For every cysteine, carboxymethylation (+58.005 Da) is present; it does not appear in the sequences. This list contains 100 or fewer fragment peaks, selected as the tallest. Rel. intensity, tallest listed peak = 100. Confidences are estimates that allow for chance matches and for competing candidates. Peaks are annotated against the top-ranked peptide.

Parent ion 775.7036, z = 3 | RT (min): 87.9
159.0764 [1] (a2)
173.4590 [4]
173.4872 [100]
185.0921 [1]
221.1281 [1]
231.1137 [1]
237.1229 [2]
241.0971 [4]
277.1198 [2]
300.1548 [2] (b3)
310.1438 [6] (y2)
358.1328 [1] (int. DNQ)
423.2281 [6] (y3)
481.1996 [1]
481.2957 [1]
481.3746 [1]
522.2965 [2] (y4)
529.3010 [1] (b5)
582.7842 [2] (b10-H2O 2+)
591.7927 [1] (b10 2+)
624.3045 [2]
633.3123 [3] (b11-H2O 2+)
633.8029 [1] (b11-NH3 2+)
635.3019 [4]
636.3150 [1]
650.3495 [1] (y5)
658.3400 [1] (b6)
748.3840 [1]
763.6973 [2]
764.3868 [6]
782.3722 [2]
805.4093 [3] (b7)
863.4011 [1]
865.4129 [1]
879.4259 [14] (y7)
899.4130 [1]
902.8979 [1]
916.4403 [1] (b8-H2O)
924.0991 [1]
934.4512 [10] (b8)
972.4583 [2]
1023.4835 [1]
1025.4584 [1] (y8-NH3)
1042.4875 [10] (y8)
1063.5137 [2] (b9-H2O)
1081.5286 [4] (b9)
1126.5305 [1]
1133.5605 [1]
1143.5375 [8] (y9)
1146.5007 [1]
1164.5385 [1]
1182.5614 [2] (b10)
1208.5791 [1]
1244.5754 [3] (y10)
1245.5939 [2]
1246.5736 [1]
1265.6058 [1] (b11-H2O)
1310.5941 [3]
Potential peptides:
1) DAIKTEFEFTTYDNQVLM[Dioxidation]K (strong)
Mods: dioxidation on M18 | Molecular formula: C103H157N23O36S | Calculated mass: 2324.0882 Da | Backbone bonds with an ion: 13 of 18 | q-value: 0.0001 | Order not fixed by the main ion series: D1-I3, K4-T5, D13-N14, M18-K19

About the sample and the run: Material from Sus scrofa was analysed. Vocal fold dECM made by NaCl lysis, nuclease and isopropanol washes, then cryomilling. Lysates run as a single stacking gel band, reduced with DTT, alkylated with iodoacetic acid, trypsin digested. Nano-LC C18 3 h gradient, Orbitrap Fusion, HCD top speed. Sample conditions: material: small intestinal submucosa; treatment: decellularized (commercial). Proteins were cut into peptides with trypsin. Acquisition was done on Orbitrap Fusion.